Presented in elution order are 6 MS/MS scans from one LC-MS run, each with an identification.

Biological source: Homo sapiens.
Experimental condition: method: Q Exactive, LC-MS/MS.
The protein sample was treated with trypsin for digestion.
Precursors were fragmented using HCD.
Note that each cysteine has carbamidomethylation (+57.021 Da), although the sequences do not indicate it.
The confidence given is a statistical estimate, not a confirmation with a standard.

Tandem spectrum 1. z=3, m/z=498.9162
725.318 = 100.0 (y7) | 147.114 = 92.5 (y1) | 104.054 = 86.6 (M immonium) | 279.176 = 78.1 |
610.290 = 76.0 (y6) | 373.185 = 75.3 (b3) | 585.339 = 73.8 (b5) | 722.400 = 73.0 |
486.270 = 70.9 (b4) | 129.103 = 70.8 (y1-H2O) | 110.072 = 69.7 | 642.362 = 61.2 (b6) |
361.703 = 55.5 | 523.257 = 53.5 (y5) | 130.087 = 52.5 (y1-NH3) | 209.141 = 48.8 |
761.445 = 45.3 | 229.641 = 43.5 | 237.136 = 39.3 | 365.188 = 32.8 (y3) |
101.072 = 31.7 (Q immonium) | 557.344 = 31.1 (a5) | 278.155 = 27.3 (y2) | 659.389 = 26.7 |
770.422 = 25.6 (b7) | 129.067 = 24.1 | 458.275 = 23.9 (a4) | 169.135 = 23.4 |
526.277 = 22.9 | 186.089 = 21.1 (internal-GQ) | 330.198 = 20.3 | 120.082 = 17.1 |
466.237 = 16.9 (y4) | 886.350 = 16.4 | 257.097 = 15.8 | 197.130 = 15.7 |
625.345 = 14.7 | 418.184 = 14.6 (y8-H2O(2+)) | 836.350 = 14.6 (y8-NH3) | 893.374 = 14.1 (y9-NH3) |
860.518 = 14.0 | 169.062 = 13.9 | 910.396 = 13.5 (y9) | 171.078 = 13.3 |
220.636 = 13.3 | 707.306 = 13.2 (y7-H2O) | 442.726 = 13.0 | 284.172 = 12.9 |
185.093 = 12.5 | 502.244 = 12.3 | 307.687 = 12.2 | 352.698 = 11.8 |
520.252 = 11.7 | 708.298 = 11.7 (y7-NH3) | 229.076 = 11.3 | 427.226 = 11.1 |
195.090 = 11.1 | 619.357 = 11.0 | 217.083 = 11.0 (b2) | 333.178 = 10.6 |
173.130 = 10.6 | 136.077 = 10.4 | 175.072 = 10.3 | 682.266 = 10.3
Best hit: TDRIVGQN(deam)SGTSMK (0.99)
Explained intensity: 56%

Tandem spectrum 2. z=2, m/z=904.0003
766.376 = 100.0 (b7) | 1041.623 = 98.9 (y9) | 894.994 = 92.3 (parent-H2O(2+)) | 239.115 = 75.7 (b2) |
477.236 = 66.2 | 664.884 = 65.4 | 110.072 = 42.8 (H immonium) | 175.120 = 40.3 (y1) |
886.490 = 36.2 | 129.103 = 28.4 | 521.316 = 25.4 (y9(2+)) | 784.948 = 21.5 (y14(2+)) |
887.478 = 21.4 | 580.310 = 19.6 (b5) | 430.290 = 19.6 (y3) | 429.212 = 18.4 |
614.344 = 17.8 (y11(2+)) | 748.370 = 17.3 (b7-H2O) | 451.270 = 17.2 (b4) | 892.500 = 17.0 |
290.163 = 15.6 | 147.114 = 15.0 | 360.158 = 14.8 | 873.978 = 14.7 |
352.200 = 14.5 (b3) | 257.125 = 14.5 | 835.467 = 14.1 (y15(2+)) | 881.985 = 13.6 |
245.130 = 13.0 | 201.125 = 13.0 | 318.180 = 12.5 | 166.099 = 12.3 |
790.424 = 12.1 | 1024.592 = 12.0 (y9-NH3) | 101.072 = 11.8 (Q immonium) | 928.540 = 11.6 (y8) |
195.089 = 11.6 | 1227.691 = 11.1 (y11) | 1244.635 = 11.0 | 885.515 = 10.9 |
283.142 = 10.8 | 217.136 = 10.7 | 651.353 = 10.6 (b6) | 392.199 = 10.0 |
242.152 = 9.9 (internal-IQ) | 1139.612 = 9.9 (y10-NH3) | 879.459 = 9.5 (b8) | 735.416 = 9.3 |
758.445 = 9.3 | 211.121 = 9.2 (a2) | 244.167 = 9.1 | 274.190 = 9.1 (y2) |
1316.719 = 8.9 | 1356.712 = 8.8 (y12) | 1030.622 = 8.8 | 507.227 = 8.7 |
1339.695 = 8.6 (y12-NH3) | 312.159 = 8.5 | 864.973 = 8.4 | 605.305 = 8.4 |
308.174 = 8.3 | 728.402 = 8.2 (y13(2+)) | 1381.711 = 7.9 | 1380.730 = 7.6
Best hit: HTLVEADIGIQAERVR (0.99)
Explained intensity: 57%

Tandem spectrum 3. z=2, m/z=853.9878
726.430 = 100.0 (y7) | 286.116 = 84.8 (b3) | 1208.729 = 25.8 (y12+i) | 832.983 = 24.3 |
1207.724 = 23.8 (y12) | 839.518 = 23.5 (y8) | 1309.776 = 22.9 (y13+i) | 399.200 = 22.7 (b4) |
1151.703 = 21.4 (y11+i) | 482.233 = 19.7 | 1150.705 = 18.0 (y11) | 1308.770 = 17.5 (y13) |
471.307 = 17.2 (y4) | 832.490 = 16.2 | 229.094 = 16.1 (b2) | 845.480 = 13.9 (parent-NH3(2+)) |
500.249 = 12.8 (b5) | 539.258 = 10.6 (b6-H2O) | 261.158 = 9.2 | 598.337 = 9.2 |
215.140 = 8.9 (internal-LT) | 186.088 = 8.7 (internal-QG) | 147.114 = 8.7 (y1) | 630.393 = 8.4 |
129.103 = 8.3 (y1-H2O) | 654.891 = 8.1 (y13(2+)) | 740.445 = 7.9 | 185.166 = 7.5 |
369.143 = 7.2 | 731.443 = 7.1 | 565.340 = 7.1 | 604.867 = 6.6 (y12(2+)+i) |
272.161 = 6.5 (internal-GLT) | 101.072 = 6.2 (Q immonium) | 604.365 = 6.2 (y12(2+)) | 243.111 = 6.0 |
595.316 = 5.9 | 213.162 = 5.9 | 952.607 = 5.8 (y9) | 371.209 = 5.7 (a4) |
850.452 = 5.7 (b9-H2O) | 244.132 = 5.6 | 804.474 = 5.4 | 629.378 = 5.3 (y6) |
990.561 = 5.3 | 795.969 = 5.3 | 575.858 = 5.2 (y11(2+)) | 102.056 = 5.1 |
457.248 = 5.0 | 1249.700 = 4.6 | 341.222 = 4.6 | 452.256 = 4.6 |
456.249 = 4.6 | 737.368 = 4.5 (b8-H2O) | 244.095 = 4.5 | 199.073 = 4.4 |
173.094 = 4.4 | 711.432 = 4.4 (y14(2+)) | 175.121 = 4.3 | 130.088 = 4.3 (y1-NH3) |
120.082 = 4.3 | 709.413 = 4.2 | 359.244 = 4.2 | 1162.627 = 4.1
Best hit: (carb)-GQGLTGPTLLPGTPARK (0.99)
Explained intensity: 71%

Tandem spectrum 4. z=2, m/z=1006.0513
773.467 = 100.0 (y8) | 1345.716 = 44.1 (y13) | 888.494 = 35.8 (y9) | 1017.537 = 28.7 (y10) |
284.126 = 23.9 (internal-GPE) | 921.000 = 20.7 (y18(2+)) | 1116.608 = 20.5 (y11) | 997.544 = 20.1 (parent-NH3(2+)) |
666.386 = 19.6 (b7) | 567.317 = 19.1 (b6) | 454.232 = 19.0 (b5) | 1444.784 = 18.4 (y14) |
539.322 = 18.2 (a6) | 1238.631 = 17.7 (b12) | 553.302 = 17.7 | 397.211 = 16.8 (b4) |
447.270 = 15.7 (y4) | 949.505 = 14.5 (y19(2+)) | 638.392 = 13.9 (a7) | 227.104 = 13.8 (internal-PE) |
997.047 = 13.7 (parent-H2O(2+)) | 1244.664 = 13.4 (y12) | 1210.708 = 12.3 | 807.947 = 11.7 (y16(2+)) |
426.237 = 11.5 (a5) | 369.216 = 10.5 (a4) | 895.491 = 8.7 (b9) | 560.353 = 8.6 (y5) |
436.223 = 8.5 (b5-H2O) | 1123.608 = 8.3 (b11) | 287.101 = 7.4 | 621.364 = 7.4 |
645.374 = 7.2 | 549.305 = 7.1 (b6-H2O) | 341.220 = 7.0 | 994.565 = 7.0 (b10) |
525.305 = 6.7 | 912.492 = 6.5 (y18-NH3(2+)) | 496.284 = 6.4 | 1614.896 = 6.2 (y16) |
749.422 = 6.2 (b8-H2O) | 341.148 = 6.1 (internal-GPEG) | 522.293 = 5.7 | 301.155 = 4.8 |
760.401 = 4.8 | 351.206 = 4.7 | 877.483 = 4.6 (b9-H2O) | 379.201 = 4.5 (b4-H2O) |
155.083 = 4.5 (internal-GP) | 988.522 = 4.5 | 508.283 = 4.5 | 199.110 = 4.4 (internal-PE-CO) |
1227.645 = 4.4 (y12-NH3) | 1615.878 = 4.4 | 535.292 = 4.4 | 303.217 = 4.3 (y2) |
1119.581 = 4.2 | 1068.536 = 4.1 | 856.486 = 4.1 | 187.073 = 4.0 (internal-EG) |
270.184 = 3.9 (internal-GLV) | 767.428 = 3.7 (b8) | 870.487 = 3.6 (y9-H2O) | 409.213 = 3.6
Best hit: IGPEGLVTQVEN(deam)GGVLGSRK (0.99)
Explained intensity: 84%

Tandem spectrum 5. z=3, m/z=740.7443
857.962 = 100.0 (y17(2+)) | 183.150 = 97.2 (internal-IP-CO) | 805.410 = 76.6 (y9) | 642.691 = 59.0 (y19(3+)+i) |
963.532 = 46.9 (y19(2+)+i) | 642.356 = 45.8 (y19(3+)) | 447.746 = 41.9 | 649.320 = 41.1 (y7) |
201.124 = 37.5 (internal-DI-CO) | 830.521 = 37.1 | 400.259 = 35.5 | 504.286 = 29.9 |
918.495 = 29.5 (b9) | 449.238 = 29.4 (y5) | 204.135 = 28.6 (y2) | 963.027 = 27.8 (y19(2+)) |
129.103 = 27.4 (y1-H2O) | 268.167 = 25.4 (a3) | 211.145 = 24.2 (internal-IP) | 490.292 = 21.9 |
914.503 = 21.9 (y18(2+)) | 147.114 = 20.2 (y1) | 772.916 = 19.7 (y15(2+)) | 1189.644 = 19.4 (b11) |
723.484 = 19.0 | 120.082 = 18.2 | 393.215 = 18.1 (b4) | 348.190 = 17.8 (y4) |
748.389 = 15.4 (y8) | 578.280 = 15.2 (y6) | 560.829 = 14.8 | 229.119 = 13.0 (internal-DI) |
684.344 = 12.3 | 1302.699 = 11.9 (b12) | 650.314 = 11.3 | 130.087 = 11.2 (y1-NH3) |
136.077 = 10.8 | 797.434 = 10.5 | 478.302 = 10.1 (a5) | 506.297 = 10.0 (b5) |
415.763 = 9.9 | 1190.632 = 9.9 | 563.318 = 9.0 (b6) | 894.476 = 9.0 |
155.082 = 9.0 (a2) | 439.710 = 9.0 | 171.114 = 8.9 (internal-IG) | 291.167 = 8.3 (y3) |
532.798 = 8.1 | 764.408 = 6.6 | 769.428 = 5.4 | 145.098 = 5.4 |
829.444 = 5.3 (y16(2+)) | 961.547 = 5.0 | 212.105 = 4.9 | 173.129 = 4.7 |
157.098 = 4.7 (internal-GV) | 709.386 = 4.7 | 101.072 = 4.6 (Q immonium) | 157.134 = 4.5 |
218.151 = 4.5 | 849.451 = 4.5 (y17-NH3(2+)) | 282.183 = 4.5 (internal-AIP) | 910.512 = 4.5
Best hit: (pyro)-QAIPIGLQNRDIIGVAETGSGK (0.99)
Explained intensity: 73%

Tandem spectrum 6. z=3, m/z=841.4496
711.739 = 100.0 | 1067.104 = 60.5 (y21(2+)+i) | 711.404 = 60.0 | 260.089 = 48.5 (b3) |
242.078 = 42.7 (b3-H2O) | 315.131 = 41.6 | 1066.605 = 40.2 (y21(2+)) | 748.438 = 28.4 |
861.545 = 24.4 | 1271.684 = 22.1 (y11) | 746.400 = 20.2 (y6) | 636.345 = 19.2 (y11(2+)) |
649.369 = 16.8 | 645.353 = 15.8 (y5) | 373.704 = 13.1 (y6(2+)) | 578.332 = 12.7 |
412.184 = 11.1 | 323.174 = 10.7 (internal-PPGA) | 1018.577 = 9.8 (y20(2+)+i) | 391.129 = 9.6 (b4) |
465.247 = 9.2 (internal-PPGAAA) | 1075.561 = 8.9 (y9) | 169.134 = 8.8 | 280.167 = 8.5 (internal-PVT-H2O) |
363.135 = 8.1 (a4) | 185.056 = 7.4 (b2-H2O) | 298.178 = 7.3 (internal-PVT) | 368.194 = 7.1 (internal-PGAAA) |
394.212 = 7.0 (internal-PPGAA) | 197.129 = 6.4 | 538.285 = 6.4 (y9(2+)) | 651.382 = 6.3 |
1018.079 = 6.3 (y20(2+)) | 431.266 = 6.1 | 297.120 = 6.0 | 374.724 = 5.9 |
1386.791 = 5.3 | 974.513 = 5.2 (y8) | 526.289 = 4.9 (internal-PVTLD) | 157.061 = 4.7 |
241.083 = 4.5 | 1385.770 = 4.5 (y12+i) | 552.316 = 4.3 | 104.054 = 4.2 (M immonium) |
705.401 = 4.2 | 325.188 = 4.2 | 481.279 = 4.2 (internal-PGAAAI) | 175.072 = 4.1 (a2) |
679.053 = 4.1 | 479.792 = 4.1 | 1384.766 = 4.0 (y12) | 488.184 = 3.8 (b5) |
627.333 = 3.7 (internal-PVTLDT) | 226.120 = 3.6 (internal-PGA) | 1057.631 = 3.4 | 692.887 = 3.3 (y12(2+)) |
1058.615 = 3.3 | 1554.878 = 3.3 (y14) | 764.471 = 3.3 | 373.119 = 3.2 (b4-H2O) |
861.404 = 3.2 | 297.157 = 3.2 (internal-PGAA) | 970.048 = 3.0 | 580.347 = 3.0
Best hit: N(deam)SGMPPGAAAIAVLPVTLDTPMNRK (0.90)
Explained intensity: 53%